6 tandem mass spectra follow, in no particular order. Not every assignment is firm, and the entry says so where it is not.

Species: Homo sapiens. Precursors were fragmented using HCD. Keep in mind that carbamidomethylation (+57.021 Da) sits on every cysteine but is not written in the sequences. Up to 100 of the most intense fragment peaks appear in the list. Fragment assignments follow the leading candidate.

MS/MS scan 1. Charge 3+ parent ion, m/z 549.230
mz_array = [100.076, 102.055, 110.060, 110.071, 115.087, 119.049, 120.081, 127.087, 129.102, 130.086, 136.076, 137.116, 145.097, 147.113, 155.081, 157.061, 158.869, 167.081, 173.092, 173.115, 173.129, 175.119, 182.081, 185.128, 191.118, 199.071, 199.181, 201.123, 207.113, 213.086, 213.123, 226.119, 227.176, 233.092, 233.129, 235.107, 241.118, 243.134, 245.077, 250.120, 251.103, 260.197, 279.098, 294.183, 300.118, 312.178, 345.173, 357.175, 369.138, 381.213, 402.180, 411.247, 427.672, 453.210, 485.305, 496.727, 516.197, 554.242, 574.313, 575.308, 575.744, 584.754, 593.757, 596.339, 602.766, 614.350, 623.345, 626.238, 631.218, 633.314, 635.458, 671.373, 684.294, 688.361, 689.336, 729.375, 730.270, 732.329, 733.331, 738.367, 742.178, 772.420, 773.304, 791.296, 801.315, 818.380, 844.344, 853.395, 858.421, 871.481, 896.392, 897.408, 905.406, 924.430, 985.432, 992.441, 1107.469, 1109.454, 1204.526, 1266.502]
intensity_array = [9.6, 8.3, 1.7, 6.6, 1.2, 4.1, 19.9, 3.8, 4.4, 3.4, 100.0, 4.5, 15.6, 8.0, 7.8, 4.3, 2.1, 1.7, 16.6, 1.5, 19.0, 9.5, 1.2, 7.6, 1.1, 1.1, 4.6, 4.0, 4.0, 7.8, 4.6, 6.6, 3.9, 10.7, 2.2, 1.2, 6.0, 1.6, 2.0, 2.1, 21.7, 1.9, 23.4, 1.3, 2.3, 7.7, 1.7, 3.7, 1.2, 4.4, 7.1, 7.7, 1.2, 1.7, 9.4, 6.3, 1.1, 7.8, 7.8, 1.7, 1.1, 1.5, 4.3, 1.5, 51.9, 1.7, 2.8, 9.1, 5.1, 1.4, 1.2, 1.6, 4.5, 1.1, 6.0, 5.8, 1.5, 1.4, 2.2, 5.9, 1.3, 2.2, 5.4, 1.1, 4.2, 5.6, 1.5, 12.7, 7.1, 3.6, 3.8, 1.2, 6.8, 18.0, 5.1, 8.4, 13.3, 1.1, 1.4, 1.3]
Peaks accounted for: 102.055: imm(E) | 110.071: imm(H) | 136.076: imm(Y) | 175.119: y1 | 213.086: int. PN(+0.98) | 245.077: int. ED | 251.103: a2 | 279.098: b2 | 300.118: int. PN(+0.98)S | 312.178: y2 | 345.173: y5^2 | 402.180: y10^3 | 411.247: y3 | 453.210: y7^2 | 496.727: y8^2 | 516.197: int. PN(+0.98)SSE | 554.242: y9^2 | 574.313: y4 | 593.757: y10-H2O^2 | 602.766: y10^2 | 631.218: int. PN(+0.98)SSED | 684.294: y11^2 | 689.336: y5 | 818.380: y6 | 905.406: y7 | 992.441: y8 | 1107.469: y9 | 1204.526: y10
Top hit: YDYPN(+0.98)SSEDYVHR
Estimated confidence: 99%
Competing matches: -

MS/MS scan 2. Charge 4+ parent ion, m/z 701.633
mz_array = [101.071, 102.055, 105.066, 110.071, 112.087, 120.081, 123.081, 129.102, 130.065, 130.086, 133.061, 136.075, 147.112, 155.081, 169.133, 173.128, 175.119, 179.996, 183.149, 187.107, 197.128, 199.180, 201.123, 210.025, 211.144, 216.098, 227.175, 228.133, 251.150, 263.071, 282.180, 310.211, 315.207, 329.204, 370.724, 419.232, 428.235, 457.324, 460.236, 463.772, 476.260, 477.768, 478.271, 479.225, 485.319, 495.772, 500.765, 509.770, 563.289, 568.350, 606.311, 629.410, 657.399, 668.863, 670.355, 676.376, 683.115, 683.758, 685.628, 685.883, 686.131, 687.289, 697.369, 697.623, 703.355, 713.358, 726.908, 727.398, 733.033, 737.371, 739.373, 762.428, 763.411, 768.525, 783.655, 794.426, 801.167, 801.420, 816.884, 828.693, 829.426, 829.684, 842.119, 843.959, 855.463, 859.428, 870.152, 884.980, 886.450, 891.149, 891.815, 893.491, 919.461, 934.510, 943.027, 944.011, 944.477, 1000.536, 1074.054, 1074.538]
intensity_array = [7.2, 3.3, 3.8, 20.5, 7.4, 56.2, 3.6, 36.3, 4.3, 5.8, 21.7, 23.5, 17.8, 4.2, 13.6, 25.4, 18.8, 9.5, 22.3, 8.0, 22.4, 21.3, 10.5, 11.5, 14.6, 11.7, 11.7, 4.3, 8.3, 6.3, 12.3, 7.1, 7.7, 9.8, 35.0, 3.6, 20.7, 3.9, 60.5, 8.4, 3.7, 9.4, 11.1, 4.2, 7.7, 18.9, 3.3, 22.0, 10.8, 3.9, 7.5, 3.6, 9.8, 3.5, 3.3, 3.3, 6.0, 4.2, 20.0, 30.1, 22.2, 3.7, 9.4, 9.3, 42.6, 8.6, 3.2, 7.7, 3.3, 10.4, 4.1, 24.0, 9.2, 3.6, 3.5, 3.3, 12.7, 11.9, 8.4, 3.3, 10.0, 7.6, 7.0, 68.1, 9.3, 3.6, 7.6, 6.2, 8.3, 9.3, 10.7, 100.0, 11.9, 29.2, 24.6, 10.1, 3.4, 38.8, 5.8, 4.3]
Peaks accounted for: 101.071: imm(Q) | 112.087: imm(R-NH3) | 120.081: imm(F) | 133.061: y2 | 136.075: imm(Y) | 173.128: int. TV-CO | 201.123: int. TV | 263.071: int. M(+15.99)D | 329.204: b6^2 | 457.324: a4 | 460.236: b8^2 | 485.319: b4 | 500.765: b9-H2O^2 | 509.770: b9^2 | 568.350: b5-H2O | 606.311: y11^2 | 629.410: a6 | 657.399: b6 | 670.355: y12^2 | 685.628: precursor-CH4SO^4 | 685.883: precursor-CH4SO^4 M+1 | 686.131: precursor-CH4SO^4 M+2 | 697.369: precursor-NH3^4 | 697.623: precursor-NH3^4 M+1 | 726.908: y13^2 | 762.428: y14^2 | 842.119: b22^3 | 843.959: y15^2 | 855.463: b8-CH4SO | 884.980: y16-NH3^2 | 891.149: b23^3 | 893.491: y16^2 | 919.461: b8 | 934.510: y17-NH3^2 | 943.027: y17^2 | 1000.536: y18^2 | 1074.054: y19^2
Top hit: RKTVTAM(+15.99)DVVYALKRQGRTLYGFGG
Estimated confidence: 99%
Competing matches: -

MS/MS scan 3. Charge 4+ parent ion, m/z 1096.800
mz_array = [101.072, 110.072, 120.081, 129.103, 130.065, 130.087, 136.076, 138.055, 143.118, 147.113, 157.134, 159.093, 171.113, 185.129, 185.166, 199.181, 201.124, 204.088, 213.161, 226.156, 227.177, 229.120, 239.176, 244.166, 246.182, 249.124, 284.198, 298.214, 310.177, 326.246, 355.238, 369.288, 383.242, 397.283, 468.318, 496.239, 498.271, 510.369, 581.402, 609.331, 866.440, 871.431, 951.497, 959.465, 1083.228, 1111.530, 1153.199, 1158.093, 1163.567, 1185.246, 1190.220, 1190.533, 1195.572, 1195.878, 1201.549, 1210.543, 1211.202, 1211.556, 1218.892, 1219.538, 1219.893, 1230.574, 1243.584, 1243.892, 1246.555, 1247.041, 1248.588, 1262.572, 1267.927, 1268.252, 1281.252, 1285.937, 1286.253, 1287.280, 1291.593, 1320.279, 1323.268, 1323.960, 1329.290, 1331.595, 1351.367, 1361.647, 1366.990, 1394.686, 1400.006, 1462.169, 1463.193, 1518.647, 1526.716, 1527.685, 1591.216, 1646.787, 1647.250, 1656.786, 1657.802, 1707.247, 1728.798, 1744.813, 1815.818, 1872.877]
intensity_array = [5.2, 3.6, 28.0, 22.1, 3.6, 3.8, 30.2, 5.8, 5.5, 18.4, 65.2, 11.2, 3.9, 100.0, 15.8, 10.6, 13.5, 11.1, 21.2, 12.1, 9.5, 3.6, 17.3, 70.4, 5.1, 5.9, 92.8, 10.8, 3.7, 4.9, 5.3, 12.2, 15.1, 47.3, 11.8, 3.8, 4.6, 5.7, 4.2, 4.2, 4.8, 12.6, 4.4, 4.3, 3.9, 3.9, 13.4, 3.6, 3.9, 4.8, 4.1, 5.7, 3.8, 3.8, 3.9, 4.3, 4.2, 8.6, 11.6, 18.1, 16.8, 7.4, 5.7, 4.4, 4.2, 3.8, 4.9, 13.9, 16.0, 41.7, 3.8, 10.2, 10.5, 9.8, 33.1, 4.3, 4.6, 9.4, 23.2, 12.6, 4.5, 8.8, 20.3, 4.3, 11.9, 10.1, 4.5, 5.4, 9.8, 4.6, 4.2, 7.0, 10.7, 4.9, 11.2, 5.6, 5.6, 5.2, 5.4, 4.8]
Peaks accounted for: 101.072: imm(Q) | 110.072: imm(H) | 120.081: imm(F) | 136.076: imm(Y) | 157.134: a2 | 185.129: b2 | 284.198: b3 | 298.214: int. LIA | 326.246: int. LVL | 369.288: a4 | 397.283: b4 | 510.369: b5 | 581.402: b6 | 1163.567: b20-H2O^2 | 1195.572: y30^3 | 1268.252: y32^3 | 1526.716: y26^2 | 1647.250: y28^2 | 1728.798: y29^2
Top hit: ALVLIAFAQYLQQCPFEDHVKLVNEVTEFAKTCVADES isolated at M+1
Estimated confidence: 55%
Competing matches: -

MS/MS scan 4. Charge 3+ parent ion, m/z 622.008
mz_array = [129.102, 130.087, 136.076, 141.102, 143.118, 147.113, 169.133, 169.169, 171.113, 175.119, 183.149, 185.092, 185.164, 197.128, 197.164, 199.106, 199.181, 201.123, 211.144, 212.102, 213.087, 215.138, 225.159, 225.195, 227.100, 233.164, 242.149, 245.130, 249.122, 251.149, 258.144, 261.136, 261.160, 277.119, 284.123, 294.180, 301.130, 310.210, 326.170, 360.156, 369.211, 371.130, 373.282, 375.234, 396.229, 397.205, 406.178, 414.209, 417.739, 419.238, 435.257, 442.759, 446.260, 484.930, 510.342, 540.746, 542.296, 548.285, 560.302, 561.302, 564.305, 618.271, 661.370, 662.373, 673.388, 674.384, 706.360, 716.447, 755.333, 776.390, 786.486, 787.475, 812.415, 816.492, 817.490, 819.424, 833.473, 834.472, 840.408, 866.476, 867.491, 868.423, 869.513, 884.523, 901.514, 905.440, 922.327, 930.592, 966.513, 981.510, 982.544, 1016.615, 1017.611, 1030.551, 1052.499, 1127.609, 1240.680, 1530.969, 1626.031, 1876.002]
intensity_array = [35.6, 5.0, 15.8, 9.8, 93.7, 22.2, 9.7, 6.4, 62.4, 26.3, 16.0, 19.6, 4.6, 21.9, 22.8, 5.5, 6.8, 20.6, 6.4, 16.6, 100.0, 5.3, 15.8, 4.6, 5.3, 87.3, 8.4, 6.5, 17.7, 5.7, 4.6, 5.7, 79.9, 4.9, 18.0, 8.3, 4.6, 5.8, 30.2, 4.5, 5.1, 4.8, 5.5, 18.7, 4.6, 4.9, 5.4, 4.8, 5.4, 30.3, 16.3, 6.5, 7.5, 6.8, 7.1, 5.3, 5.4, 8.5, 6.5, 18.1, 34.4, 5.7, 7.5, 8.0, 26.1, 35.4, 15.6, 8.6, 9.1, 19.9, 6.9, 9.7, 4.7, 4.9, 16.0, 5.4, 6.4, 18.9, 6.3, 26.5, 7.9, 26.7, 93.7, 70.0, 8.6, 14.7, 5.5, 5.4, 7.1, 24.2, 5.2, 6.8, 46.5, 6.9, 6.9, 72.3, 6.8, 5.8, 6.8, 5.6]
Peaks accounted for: 129.102: y1-H2O | 130.087: y1-NH3 | 136.076: imm(Y) | 143.118: a1 | 147.113: y1 | 171.113: b1 | 242.149: int. GLA | 284.123: int. APD | 326.170: int. PDL | 369.211: b7^2 | 373.282: y3 | 397.205: int. LAPD | 417.739: b8^2 | 510.342: y4 | 564.305: y9^2 | 755.333: int. PEDLYH | 786.486: y6 | 834.472: b8 | 901.514: y7 | 1030.551: y8 | 1127.609: y9 | 1240.680: y10
Top hit: (+42.01)-KGLAPDLPEDLYHLIK
Estimated confidence: 90%
Competing matches: -

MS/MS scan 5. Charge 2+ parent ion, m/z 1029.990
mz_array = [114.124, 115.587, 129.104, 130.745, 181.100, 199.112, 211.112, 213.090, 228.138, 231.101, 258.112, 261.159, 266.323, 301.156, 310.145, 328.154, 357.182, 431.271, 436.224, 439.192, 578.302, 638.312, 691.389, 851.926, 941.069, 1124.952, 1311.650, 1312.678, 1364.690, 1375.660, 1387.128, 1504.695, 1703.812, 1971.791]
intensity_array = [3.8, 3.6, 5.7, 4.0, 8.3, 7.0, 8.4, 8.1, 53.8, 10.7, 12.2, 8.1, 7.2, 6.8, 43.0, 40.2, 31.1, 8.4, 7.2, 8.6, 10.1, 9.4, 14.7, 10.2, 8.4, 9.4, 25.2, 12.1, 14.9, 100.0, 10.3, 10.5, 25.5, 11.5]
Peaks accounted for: 129.104: y1-H2O | 181.100: int. PT-H2O | 199.112: int. PT | 211.112: b2-NH3 | 213.090: int. TE-H2O | 228.138: b2 | 231.101: int. TE | 258.112: int. QE | 261.159: y2 | 301.156: y3-NH3 | 310.145: int. EPT-H2O | 328.154: int. EPT | 357.182: b3 | 431.271: y4 | 436.224: b4-H2O | 578.302: y5 | 691.389: y6 | 1375.660: y12 | 1504.695: y13
Top hit: VQEPTEPEDDLDIM(+15.99)LGNK
Estimated confidence: 90%
Competing matches: -

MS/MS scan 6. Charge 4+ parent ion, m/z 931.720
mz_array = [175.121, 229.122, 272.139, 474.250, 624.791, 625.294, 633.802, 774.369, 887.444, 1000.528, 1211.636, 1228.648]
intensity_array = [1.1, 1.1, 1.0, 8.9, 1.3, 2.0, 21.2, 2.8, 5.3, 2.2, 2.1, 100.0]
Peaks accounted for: 175.121: y1 | 229.122: int. ID | 272.139: y2-NH3 | 474.250: y4 | 887.444: y8 | 1000.528: y9 | 1228.648: b13
Top hit: DVGTVVGIDLGTTYSCVGVFKNGRVEIIANDQGNR
Estimated confidence: 60%
Competing matches: -